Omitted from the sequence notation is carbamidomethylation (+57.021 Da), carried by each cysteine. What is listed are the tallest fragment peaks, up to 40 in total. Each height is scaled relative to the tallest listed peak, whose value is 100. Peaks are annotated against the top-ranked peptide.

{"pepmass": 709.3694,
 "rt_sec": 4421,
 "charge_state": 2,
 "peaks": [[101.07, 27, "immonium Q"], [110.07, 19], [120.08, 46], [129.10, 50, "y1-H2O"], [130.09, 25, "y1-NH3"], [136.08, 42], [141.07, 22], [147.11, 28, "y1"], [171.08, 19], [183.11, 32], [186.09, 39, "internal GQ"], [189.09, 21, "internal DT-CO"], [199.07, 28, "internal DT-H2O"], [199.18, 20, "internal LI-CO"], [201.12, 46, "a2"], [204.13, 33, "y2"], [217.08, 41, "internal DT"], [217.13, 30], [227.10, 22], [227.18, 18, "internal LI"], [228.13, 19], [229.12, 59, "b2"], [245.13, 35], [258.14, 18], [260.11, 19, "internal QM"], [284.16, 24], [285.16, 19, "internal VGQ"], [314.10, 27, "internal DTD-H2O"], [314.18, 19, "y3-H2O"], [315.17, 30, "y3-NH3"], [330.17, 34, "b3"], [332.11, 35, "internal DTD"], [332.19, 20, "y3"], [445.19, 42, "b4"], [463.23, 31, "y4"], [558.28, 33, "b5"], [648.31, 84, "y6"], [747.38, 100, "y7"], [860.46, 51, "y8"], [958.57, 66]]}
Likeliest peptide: LDTDLIVGQMQGK, 0.99
Monoisotopic mass: 1416.7283 Da; Precursor error: -2.8 ppm; Matched intensity: 71%; Bond coverage: 10 of 12; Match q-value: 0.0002; Protein: Protein phosphatase methylesterase 1 (Bm1819, A0A0J9XSV4); Organism: Brugia malayi; Neutral mass: 1416.724 Da; Order not shown by the fragments: L1-D2, G8-Q9

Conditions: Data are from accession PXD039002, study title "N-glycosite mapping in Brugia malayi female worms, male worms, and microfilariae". Species sampled: Brugia malayi. Sample conditions: material: microfilariae; time: microfilariae; treatment: PNGase F deglycosylation in 18O water; extract: total tryptic peptides (no enrichment). Digestion protease: trypsin. Instrument and fragmentation method: Q Exactive, HCD.